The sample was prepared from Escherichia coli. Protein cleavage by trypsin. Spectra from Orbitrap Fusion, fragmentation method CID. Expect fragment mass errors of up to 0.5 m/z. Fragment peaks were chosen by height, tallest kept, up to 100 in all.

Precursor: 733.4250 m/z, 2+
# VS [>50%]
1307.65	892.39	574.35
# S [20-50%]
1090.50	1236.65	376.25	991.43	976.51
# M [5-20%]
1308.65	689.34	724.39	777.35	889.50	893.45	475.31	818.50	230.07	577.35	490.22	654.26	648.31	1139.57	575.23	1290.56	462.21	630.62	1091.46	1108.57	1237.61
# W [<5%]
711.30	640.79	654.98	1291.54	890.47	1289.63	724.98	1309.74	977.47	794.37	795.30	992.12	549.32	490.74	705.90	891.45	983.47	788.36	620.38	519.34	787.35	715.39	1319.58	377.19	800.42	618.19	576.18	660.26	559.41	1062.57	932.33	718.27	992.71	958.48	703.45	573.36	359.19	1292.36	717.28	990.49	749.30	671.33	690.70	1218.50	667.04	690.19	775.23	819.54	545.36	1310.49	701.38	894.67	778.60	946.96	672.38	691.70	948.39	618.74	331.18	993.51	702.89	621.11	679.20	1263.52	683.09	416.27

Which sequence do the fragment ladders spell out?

Neutral precursor mass: 1464.835 Da, from m/z 733.4250 at charge 2+.

y series, C-terminal end first, starting from the mass of water plus a proton (19.018):
y1 376.25: +357.23 = K(+229.16)
y2 475.31: +99.06 = V
y3 574.35: +99.04 = V
y4 689.34: +114.99 = D
y5 818.50: +129.16 = E
y6 889.50: +71.00 = A
y7 976.51: +87.01 = S
y8 1139.57: +163.06 = Y
From the last y ion to the intact peptide (MH+): 326.27 = P with the terminal +229.16

The b-ion series, read from the N-terminus, with a start of 1.007 (one proton):
b2 490.22: +489.21 = a gap that fits E + M, or F + L/I, or L/I + M(+15.99), or P + Y, after taking off the terminal +229.16 (order open)
b3 577.35: +87.13 = S
b4 648.31: +70.96 = A
b5 777.35: +129.04 = E
b6 892.39: +115.04 = D
b7 991.43: +99.04 = V
b8 1090.50: +99.07 = V
From the final b ion to the full peptide (MH+, water subtracted): 357.33 = K(+229.16)

The spectrum matches [+229.1629]-PYSAEDVVK[+229.1629], whose calculated mass is 1464.823 Da.

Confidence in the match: 99%
Assignments: 892.39 [b6+]; 574.35 [y3+]; 1090.50 [b8+]; 376.25 [y1+]; 991.43 [b7+]; 976.51 [y7+]; 689.34 [y4+]; 724.39 [prec-H2O++]; 777.35 [b5+]; 889.50 [y6+]; 893.45 [b6+ isotope]; 475.31 [y2+]; 818.50 [y5+]; 577.35 [b3+]; 490.22 [b2+]; 648.31 [b4+]; 1139.57 [y8+]; 575.23 [y3+ isotope]; 462.21 [a2+]; 1091.46 [b8+ isotope]; 890.47 [y6+ isotope]; 977.47 [y7+ isotope]; 549.32 [a3+]; 620.38 [a4+]; 377.19 [y1+ isotope]; 690.19 [y4+ isotope]; 819.54 [y5+ isotope]